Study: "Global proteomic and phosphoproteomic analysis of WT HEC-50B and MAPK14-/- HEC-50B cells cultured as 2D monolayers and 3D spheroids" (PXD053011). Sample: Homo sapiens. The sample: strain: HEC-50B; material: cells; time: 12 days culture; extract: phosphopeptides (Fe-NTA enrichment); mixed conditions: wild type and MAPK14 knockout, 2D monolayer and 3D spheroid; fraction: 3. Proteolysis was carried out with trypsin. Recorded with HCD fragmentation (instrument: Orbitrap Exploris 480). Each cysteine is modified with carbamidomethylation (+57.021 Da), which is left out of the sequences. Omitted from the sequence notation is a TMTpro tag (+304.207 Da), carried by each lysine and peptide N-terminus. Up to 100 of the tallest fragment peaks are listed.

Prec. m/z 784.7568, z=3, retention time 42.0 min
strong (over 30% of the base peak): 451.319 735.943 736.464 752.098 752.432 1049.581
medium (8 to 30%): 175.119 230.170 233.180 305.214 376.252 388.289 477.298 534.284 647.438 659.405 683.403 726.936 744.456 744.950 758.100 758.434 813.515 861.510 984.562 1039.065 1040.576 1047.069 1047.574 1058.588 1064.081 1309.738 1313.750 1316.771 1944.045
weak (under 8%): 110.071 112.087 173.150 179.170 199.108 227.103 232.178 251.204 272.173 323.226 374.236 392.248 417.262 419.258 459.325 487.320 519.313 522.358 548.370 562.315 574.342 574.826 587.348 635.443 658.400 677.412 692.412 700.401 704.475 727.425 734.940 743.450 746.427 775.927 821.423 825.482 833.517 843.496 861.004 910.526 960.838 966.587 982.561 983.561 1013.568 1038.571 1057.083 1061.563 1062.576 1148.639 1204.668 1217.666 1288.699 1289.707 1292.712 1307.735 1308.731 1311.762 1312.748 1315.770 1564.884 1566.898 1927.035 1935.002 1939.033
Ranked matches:
1. NDKAS[+79.9663]WEEKPR - 0.90
PTMs: phosphorylation on S5; Elemental formula: C82[13C]21H166N21[15N]6O32P; Monoisotopic mass: 2351.2456 Da; Precursor error: +1.2 ppm; Bonds covered: 9 of 10; Protein match: Tyrosine-protein phosphatase non-receptor type 13 (PTPN13, Q12923); Observed mass: 2351.249 Da
Assignments: {"112.087": "immonium R-NH3", "175.119": "y1", "272.173": "y2", "305.214": "intact tag", "417.262": "y4++", "419.258": "b1", "519.313": "b4++", "534.284": "b2", "574.826": "y6++", "704.475": "y3", "752.098": "prec-H3PO4+++", "752.432": "prec-H3PO4+++ 13C", "833.517": "y4", "861.004": "y9-H3PO4++", "861.510": "y9-H3PO4++ 13C", "966.587": "b3", "1148.639": "y6", "1217.666": "y7-H3PO4", "1288.699": "y8-H3PO4", "1289.707": "y8-H3PO4 13C"}